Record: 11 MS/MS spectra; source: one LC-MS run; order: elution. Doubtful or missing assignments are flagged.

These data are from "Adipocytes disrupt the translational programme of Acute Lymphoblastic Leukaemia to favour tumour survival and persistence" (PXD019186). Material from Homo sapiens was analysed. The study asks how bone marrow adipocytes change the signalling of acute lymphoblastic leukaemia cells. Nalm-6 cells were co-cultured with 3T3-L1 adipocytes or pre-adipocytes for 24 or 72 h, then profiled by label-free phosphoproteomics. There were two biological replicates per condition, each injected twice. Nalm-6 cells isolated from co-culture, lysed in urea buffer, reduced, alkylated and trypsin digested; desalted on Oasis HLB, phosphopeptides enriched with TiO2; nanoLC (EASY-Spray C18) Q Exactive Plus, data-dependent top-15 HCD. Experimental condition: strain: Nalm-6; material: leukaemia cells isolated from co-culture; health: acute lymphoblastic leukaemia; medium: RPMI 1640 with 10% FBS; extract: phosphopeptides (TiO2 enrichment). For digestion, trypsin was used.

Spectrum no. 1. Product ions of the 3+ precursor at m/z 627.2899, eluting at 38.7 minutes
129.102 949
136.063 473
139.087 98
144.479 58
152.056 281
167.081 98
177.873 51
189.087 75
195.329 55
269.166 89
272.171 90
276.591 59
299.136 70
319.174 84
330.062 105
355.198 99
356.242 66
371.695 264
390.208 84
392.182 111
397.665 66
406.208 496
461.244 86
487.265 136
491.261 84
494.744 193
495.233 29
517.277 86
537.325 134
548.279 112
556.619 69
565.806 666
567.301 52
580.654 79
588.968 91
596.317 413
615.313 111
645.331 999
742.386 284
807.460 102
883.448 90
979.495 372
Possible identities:
- STKPNSSTPAS(+79.97)PPGTASGR (confidence 95%)
Modified residues: phosphorylation on S11
Chemical formula: C73H123N24O32P
Precursor error: +0.3 ppm
Source protein: B-cell linker protein (BLNK, Q8WV28)
Measured neutral mass: 1878.848 Da
Annotated peaks: 319.174 -> y3 +SGR, 390.208 -> y4 +A, 491.261 -> y5 +T, 548.279 -> y6 +G, 645.331 -> y7 +P, 742.386 -> y8 +P, 371.695 -> y8++, 189.087 -> b2 +ST, 615.313 -> b6, 406.208 -> y9-H3PO4++, 979.495 -> y11-H3PO4, 299.136 -> int. PNS

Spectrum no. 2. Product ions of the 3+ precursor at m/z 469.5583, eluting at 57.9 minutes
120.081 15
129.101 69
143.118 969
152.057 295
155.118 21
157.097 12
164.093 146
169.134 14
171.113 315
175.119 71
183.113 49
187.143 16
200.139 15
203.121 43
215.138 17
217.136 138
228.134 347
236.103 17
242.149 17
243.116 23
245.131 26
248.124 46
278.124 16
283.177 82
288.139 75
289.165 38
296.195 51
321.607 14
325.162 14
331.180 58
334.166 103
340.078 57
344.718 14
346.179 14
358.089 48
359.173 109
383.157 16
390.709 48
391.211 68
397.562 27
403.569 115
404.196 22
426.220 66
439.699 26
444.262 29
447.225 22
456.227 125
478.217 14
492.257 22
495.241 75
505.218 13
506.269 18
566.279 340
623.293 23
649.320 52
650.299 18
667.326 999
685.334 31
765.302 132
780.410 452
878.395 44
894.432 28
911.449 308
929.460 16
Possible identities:
- AVAGVMITAS(+79.97)HNR (confidence 99%)
Modified residues: phosphorylation on S10
Chemical formula: C55H96N19O20PS
Precursor error: -0.5 ppm
Source protein: Glucose 1,6-bisphosphate synthase (PGM2L1, Q6PCE3)
Measured neutral mass: 1405.653 Da
Annotated peaks: 175.119 -> y1 +R, 289.165 -> y2 +N, 426.220 -> y3 +H, 765.302 -> y6 +TAS(+79.97), 383.157 -> y6++, 878.395 -> y7 +I, 439.699 -> y7++, 505.218 -> y8++ +M, 171.113 -> b2 +AV, 242.149 -> b3 +A, 495.241 -> y4-H3PO4, 248.124 -> y4-H3PO4++, 566.279 -> y5-H3PO4, 667.326 -> y6-H3PO4, 334.166 -> y6-H3PO4++, 780.410 -> y7-H3PO4, 390.709 -> y7-H3PO4++, 911.449 -> y8-H3PO4, 456.227 -> y8-H3PO4++, 143.118 -> a2, 129.101 -> int. GV-CO, 157.097 -> int. GV, 187.143 -> int. IT-CO, 215.138 -> int. IT, 217.136 -> int. MI-CO, 228.134 -> int. VAG, 245.131 -> int. MI, 288.139 -> int. GVM, 346.179 -> int. MIT, 359.173 -> int. AGVM

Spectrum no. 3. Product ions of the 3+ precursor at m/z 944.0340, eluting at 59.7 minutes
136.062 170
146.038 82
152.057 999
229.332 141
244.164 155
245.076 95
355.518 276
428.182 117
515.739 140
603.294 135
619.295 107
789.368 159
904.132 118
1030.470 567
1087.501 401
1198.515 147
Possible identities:
- AAPSSEGDS(+79.97)C(+57.02)DGVEATEGPGSADTEEPK (confidence 20%)
- AAPS(+79.97)SEGDSC(+57.02)DGVEATEGPGSADTEEPK (confidence 20%)
- AAPSS(+79.97)EGDSC(+57.02)DGVEATEGPGSADTEEPK (confidence 20%)
Measured neutral mass: 2829.080 Da
Annotated peaks (best match): 244.164 -> y2 +PK, 603.294 -> y5 +TEE, 789.368 -> y7 +AD, 1030.470 -> y10 +PGS, 515.739 -> y10++, 1087.501 -> y11 +G, 1198.515 -> y12-H2O, 428.182 -> int. PGSAD

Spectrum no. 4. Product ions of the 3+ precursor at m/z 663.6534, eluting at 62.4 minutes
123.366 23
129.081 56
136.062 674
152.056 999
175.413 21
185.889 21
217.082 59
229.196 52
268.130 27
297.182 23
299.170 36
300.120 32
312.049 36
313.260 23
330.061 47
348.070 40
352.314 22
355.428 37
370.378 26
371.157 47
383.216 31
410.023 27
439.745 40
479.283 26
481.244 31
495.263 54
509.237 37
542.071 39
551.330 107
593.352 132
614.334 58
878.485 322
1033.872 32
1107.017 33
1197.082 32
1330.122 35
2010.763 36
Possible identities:
- TDTAVQATGS(+79.97)VPSTPIAHR (confidence 30%)
- TDT(+79.97)AVQATGSVPSTPIAHR (confidence 20%)
- TDTAVQAT(+79.97)GSVPSTPIAHR (confidence 15%)
Measured neutral mass: 1987.938 Da
Annotated peaks (best match): 383.216 -> y3 +AHR, 593.352 -> y5 +PI, 297.182 -> y5++, 878.485 -> y8 +PST, 439.745 -> y8++, 217.082 -> b2 +TD, 300.120 -> b3-H2O, 371.157 -> b4-H2O, 299.170 -> int. AVQ

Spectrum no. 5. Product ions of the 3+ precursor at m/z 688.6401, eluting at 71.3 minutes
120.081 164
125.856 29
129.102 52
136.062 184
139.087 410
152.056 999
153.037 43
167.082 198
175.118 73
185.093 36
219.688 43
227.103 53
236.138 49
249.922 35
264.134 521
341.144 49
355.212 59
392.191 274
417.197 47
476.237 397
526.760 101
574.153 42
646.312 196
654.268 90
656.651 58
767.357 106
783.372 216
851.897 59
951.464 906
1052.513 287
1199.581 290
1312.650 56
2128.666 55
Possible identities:
- S(+79.97)PPSSSEIFTPAHEENVR (confidence 98%)
Modified residues: phosphorylation on S1
Chemical formula: C85H131N24O34P
Precursor error: -0.6 ppm
Source protein: Mapk-regulated corepressor-interacting protein 1 (MCRIP1, C9JLW8)
Measured neutral mass: 2062.898 Da
Annotated peaks: 175.118 -> y1 +R, 646.312 -> y5, 783.372 -> y6 +H, 392.191 -> y6++, 951.464 -> y8 +PA, 476.237 -> y8++, 1052.513 -> y9 +T, 526.760 -> y9++, 1199.581 -> y10 +F, 1312.650 -> y11 +I, 851.897 -> y15++, 167.082 -> b2-H3PO4, 264.134 -> b3-H3PO4, 654.268 -> b7-H3PO4, 767.357 -> b8-H3PO4, 185.093 -> int. PS, 417.197 -> int. SSEI, 120.081 -> imm. F

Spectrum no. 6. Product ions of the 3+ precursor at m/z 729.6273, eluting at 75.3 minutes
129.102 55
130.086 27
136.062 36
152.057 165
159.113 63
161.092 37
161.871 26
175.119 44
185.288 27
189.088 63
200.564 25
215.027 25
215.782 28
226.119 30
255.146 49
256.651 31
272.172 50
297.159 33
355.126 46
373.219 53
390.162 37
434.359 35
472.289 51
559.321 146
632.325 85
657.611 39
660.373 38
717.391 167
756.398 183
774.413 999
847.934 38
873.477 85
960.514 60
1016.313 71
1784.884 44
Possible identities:
- TSS(+79.97)TC(+57.02)SNES(+79.97)LSVGGTSVTPR (confidence 20%)
- TSS(+79.97)TC(+57.02)S(+79.97)NESLSVGGTSVTPR (confidence 20%)
- TSSTC(+57.02)S(+79.97)NES(+79.97)LSVGGTSVTPR (confidence 15%)
- TSST(+79.97)C(+57.02)SNES(+79.97)LSVGGTSVTPR (confidence 10%)
Measured neutral mass: 2185.860 Da
Annotated peaks (best match): 175.119 -> y1 +R, 272.172 -> y2 +P, 373.219 -> y3 +T, 472.289 -> y4 +V, 559.321 -> y5 +S, 660.373 -> y6 +T, 717.391 -> y7 +G, 774.413 -> y8 +G, 873.477 -> y9 +V, 960.514 -> y10 +S, 189.088 -> b2 +TS, 255.146 -> y2-NH3, 756.398 -> y8-H2O, 1016.313 -> b9-H3PO4, 161.092 -> a2

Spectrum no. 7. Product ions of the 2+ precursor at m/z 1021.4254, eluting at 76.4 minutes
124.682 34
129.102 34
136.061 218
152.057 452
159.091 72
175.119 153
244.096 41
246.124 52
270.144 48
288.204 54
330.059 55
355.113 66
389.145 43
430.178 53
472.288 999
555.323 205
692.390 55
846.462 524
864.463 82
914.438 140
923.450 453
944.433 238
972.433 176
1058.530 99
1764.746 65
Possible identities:
- LSSWDQAET(+79.97)PGHT(+79.97)PSLR (confidence 70%)
- LSS(+79.97)WDQAETPGHT(+79.97)PSLR (confidence 10%)
- LS(+79.97)SWDQAETPGHT(+79.97)PSLR (confidence 5%)
Source protein: Splicing factor 3B subunit 1 (SF3B1, O75533)
Measured neutral mass: 2040.836 Da
Annotated peaks (best match): 175.119 -> y1 +R, 288.204 -> y2 +L, 472.288 -> y4 +PS, 944.433 -> y8, 555.323 -> y5-H3PO4, 692.390 -> y6-H3PO4, 846.462 -> y8-H3PO4, 270.144 -> b3-H2O, 972.433 -> prec-H3PO4++, 389.145 -> int. SWD, 159.091 -> imm. W

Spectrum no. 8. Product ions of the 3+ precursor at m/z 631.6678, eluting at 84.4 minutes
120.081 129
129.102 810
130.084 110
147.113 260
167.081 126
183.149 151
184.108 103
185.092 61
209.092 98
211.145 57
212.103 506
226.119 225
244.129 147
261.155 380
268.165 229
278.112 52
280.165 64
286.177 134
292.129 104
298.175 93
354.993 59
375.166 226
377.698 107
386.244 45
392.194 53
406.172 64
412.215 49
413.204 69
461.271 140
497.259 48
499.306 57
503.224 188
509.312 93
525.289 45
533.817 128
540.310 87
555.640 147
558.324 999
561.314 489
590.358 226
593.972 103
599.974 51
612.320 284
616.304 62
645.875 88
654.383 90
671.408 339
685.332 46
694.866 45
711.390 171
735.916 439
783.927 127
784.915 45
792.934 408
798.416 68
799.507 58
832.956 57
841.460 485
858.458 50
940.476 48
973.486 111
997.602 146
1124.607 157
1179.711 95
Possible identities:
- IPNYQLS(+79.97)PTKLPSINK (confidence 99%)
Modified residues: phosphorylation on S7
Chemical formula: C83H138N21O27P
Precursor error: +0.4 ppm
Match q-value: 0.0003
Source protein: Nibrin (NBN, O60934)
Measured neutral mass: 1891.982 Da
Annotated peaks: 147.113 -> y1 +K, 261.155 -> y2 +N, 461.271 -> y4 +SI, 558.324 -> y5 +P, 671.408 -> y6 +L, 799.507 -> y7 +K, 997.602 -> y9 +PT, 499.306 -> y9++, 784.915 -> y13++, 593.972 -> y15+++ +PN, 211.145 -> b2 +IP, 616.304 -> b5 +NYQ, 129.102 -> y1-H2O, 130.084 -> y1-NH3, 244.129 -> y2-NH3, 540.310 -> y5-H2O, 654.383 -> y6-NH3, 533.817 -> y10-H3PO4++, 1179.711 -> y11-H3PO4, 590.358 -> y11-H3PO4++, 694.866 -> y12-NH3++, 735.916 -> y13-H3PO4++, 792.934 -> y14-H3PO4++, 841.460 -> y15-H3PO4++, 711.390 -> b6-H2O, 798.416 -> b7-H3PO4, 1124.607 -> b10-H3PO4, 183.149 -> a2, 167.081 -> int. PS-H2O, 184.108 -> int. PN-CO, 185.092 -> int. PS, 212.103 -> int. PN, 278.112 -> int. NY, 280.165 -> int. LPS-H2O, 292.129 -> int. YQ, 298.175 -> int. LPS, 375.166 -> int. PNY, 406.172 -> int. NYQ, 503.224 -> int. PNYQ

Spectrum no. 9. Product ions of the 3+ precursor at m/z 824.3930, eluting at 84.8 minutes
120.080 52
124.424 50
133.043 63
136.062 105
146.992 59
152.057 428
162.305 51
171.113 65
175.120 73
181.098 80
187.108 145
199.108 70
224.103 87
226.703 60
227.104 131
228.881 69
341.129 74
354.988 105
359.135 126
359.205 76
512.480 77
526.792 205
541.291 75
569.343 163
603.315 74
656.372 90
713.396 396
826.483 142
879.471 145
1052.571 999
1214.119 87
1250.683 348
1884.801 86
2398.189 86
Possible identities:
- QLQQS(+79.97)PTPTC(+57.02)PTPELGSPLPSR (confidence 60%)
- QLQQSPT(+79.97)PTC(+57.02)PTPELGSPLPSR (confidence 25%)
Source protein: Codanin-1 (CDAN1, Q8IWY9)
Measured neutral mass: 2470.157 Da
Annotated peaks (best match): 175.120 -> y1 +R, 359.205 -> y3 +PS, 569.343 -> y5 +PL, 656.372 -> y6 +S, 713.396 -> y7 +G, 826.483 -> y8 +L, 1052.571 -> y10 +PE, 526.792 -> y10++, 1250.683 -> y12 +PT, 171.113 -> int. LG, 181.098 -> int. PT-H2O, 199.108 -> int. PT, 227.104 -> int. PE, 133.043 -> imm. C(cam)

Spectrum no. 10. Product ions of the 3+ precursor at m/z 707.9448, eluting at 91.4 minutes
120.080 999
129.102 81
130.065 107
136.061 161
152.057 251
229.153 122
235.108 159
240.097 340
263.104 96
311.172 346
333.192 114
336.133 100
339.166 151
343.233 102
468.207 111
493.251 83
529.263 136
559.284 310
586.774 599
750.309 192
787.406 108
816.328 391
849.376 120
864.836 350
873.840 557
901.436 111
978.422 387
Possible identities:
- (+42.01)-ADFDTY(+79.97)DDRAYSSFGGGR (confidence 85%)
Modified residues: acetylation on the N-terminus and phosphorylation on Y6
Chemical formula: C88H121N24O36P
Precursor error: +0.6 ppm
Source protein: Eukaryotic translation initiation factor 4H (EIF4H, Q15056)
Measured neutral mass: 2120.813 Da
Annotated peaks: 493.251 -> y5, 529.263 -> y10++, 586.774 -> y11++ +D, 816.328 -> y14++ +TY(+79.97)D, 873.840 -> y15++ +D, 864.836 -> y15-H2O++, 235.108 -> int. AY, 263.104 -> int. DF, 120.080 -> imm. F

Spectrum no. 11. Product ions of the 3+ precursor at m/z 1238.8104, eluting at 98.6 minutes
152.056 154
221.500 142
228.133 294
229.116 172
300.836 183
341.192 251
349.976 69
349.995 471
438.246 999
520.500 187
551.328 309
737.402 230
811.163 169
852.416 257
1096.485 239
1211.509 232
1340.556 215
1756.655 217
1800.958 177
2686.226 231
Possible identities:
- GAVENEEDLPELS(+79.97)DS(+79.97)GDEAAWEDEDDADLPHGK (confidence 90%)
Modified residues: phosphorylation on S13 and phosphorylation on S15
Chemical formula: C147H218N38O71P2
Precursor error: +0.1 ppm
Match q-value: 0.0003
Source protein: Protein arginine N-methyltransferase 3 (PRMT3, O60678)
Measured neutral mass: 3713.409 Da
Annotated peaks: 341.192 -> y3 +HGK, 438.246 -> y4 +P, 551.328 -> y5 +L, 852.416 -> y8 +DAD, 1096.485 -> y10 +ED, 1211.509 -> y11 +D, 1340.556 -> y12 +E, 228.133 -> b3 +GAV, 229.116 -> int. VE